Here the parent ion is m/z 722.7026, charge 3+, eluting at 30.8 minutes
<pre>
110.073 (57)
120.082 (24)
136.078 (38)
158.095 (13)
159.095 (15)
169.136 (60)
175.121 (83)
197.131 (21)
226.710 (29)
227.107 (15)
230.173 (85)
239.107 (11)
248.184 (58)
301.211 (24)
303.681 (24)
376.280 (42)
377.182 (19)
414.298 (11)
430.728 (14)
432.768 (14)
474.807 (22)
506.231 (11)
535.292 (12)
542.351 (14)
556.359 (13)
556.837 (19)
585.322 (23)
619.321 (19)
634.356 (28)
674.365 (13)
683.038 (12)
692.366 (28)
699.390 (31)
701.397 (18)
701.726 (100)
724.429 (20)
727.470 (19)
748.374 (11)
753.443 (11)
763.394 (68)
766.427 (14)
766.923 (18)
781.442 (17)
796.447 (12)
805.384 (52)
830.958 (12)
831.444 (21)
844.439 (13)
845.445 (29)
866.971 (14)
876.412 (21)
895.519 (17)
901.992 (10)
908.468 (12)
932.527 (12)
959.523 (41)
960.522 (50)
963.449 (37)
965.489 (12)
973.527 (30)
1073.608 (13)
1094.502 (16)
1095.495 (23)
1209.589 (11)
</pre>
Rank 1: (+229.16)-TM(+15.99)GVEPVIMSAGELESDR (very high, 99%)
Molecular formula: C87[13C]4H153N22[15N]O33S2; Calculated monoisotopic mass: 2165.0547 Da; Explained intensity: 36%; Bond coverage: 13 of 17; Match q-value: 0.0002; Order not fixed by the main ion series: T1-G3, P6-V7, S16-D17
Ions assigned: y1-NH3+ = 158.095, y1+ = 175.121, intact tag = 230.173, y3+ = 377.182, y4+ = 506.231, b3+ = 535.292, y5+ = 619.321, b4+ = 634.356, y6+ = 748.374, b5+ = 763.394, b6-CH4SO+ = 796.447, y7+ = 805.384, y8+ = 876.412, b7-CH4SO+ = 895.519, b7+ = 959.523, b7+ isotope = 960.522, y9+ = 963.449, y10+ = 1094.502

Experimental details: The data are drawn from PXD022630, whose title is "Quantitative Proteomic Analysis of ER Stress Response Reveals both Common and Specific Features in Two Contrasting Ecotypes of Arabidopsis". The sample originates from Arabidopsis thaliana. The study compares the proteome response to endoplasmic reticulum stress, induced by tunicamycin, in seedlings of two Arabidopsis ecotypes (Col and Ler) differing in stress sensitivity, with a bzip28 bzip60 double mutant in the Col background as a further control. Untreated and treated seedlings were analysed in three biological replicates using TMT isobaric labelling, so each run holds a mix of conditions. Proteins were digested with trypsin. The peptide ions were fragmented by HCD; the mass spectrometer was Q Exactive.